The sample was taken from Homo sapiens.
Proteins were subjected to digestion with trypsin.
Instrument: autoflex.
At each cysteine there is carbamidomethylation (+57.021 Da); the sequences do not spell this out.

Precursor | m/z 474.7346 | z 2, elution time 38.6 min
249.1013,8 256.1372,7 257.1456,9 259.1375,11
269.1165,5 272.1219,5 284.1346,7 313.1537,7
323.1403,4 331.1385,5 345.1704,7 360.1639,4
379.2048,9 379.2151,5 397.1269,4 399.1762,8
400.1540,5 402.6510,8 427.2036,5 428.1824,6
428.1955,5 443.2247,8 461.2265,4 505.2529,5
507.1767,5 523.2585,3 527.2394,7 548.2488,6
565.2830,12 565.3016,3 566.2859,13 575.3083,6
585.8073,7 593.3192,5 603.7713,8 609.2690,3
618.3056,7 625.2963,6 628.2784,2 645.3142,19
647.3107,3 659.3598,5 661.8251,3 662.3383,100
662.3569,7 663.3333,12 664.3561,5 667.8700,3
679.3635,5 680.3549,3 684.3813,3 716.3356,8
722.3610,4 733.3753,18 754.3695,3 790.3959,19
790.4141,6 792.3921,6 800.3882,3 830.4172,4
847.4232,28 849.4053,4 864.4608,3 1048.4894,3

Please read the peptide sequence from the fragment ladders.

Neutral mass 947.455 Da (precursor m/z 474.7346, 2+).

y series from the C-terminal end, starting value H2O + H+ (19.018):
y 379.2048: +360.1870 = a gap, left open
y 565.2830: +186.0782 = W
y 662.3383: +97.0553 = P
y 733.3753: +71.0370 = A
y 790.3959: +57.0206 = G
y 847.4232: +57.0273 = G
MH+ minus the last y ion: 101.04 = T

Sequence with mass gaps: TGGAPW[gap 360.1870].

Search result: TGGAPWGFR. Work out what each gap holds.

360.1870: GFR, 360.191 by calculation
Peptide mass: 947.461 Da (calculated).

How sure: 0.99
Marked peaks: y3 = 379.20 | y4 = 565.28 | b7-18 = 609.27 | y5-17 = 645.31 | y5 = 662.34 | y6 = 733.38 | y7 = 790.40 | y8 = 847.42